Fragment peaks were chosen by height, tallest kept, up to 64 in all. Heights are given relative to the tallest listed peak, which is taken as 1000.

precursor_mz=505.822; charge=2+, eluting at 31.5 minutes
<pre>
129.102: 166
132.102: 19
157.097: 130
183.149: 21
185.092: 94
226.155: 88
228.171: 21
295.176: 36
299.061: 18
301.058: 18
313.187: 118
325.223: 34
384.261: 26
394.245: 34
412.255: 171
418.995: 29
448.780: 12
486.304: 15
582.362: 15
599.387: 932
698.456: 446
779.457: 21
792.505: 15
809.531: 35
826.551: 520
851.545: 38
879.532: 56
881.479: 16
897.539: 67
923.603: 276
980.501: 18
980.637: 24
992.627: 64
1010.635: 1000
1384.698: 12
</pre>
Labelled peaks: 132.102 is y1 | 157.097 is a2 | 185.092 is b2 | 226.155 is internal PK | 228.171 is internal KV | 295.176 is b3-H2O | 313.187 is b3 | 325.223 is internal PKV | 384.261 is a4 | 394.245 is b4-H2O | 412.255 is b4 | 582.362 is y5-NH3 | 599.387 is y5 | 698.456 is y6 | 809.531 is y7-NH3 | 826.551 is y7 | 851.545 is a8 | 879.532 is b8 | 923.603 is y8 | 1010.635 is prec
Match: SPKVPRTLL 0.99
PTMs: none | Calculated mass: 1009.6284 Da | Bonds covered: 5 of 8 | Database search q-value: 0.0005 | Protein match: Signal-induced proliferation-associated protein 1 (SIPA1, Q96FS4) | Species: Homo sapiens

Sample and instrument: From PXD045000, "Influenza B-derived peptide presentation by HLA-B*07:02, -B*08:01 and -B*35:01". The sample originates from Homo sapiens. The study identifies influenza B virus peptides presented by HLA-B*07:02, -B*08:01 and -B*35:01, using C1R B-lymphoblastoid cells transfected with each allele, infected with influenza B or left uninfected, and profiling HLA class I immunopeptidomes. This deposit holds the uninfected C1R.B*07:02 and C1R.B*35:01 samples, each split into 9 peptide fraction pools. Sample conditions: strain: C1R.B*07:02; material: B-lymphoblastoid cells; genotype: transfected with HLA-B*07:02; treatment: uninfected; extract: HLA class I peptides immunopurified with W6/32 antibody; fraction: pool 7. Measurement was carried out with no protease digestion. Instrument of acquisition: Q Exactive.